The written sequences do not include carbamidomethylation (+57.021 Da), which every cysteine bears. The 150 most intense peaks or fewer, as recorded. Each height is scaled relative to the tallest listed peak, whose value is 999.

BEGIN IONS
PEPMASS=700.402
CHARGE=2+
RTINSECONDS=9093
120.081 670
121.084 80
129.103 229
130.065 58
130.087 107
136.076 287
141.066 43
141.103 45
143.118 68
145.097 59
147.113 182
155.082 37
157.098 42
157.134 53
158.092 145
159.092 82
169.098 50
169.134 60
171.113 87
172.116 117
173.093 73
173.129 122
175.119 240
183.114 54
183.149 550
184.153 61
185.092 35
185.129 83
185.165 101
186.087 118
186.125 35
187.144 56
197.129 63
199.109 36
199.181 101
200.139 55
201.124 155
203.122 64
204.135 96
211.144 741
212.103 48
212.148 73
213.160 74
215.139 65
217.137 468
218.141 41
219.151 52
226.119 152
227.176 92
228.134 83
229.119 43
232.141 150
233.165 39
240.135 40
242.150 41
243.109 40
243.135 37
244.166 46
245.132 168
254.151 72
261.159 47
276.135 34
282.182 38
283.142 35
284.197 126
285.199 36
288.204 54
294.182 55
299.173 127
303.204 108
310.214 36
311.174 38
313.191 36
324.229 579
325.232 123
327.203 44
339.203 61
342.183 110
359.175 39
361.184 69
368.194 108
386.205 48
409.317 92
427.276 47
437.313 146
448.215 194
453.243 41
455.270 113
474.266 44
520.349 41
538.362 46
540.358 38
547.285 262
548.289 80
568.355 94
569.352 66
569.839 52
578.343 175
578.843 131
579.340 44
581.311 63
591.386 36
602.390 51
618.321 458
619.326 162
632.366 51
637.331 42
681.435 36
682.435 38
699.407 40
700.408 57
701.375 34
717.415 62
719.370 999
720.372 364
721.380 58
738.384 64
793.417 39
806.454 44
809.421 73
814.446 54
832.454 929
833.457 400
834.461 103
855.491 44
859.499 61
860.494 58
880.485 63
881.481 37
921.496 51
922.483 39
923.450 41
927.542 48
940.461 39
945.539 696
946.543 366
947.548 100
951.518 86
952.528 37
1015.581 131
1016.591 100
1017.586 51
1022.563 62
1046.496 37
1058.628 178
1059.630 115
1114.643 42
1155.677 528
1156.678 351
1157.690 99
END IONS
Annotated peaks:
143.12 → internal AV-CO
145.10 → internal TA-CO
155.08 → internal TA-H2O
158.09 → y1-NH3
171.11 → internal AV
173.09 → internal TA
175.12 → y1
183.15 → internal LP-CO
184.15 → internal LP-CO isotope
187.14 → internal LT-CO
197.13 → internal LT-H2O
199.18 → internal LL-CO
211.14 → internal LP
212.15 → internal LP isotope
215.14 → internal LT
217.14 → a2
218.14 → a2 isotope
227.18 → internal LL
232.14 → y2
245.13 → b2
324.23 → internal LPL
325.23 → internal LPL isotope
342.18 → b3
361.18 → y3
427.28 → a4
437.31 → internal LPLL
448.22 → y4
455.27 → b4
538.36 → internal PLLLT
540.36 → a5
547.29 → y5
548.29 → y5 isotope
568.36 → b5
578.34 → y11++
578.84 → y11++ isotope
579.34 → y11++ 2nd isotope
618.32 → y6
619.33 → y6 isotope
681.44 → b6
700.41 → p++
719.37 → y7
720.37 → y7 isotope
721.38 → y7 2nd isotope
814.45 → y8-H2O
832.45 → y8
833.46 → y8 isotope
834.46 → y8 2nd isotope
945.54 → y9
946.54 → y9 isotope
947.55 → y9 2nd isotope
1058.63 → y10
1059.63 → y10 isotope
1155.68 → y11
1156.68 → y11 isotope
1157.69 → y11 2nd isotope
Top hit: MLPLLLTAVSEGR
P(correct): 99%
PTMs: none | Formula: C62H110N16O18S | Calculated monoisotopic mass: 1398.7905 Da | Share of listed intensity explained: 63% | Bonds covered: 11 of 12 | Taxon: Homo sapiens | Stretches of unproven order: M1-L2

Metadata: Sample source (organism): Homo sapiens. Note that fragmentation was by HCD.